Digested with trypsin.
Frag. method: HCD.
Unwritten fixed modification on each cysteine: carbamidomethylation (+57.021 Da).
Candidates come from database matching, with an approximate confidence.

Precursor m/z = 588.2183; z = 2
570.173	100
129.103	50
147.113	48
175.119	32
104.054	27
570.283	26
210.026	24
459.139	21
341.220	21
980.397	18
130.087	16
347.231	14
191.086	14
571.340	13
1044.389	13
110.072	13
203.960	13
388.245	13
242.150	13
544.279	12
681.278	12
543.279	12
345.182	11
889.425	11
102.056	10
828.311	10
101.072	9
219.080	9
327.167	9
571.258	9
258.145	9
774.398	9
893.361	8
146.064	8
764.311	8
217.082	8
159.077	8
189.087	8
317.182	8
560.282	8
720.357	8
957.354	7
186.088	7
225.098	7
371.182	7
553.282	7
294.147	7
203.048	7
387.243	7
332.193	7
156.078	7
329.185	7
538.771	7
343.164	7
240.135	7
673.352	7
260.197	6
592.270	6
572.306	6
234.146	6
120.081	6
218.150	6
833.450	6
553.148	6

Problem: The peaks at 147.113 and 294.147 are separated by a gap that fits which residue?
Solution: The distance between the peaks is 147.034, which fits the residue mass of methionine (M) with oxidation, 147.035.

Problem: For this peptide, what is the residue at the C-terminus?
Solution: Lysine (K).

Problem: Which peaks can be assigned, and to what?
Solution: Imm-E = 102.056, Imm-M = 104.054, y1-H2O = 129.103, y1-NH3 = 130.087, y1 = 147.113, a2 = 191.086, b2 = 219.080, y2 = 294.147, y5 = 681.278, y6-CH4SO = 764.311, y6 = 828.311, y7-CH4SO = 893.361, y7 = 957.354, y8 = 1044.389

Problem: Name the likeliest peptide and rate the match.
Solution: {"MSEM[+15.9949]EEEM[+15.9949]K": "99%"}

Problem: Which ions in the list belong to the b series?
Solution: b2.

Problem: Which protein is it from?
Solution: Protein phosphatase 1 regulatory subunit 12B (PPP1R12B, O60237), residues 946 to 954.

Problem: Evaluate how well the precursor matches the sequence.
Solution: The error is +2.4 ppm relative to the theoretical m/z of 588.2169.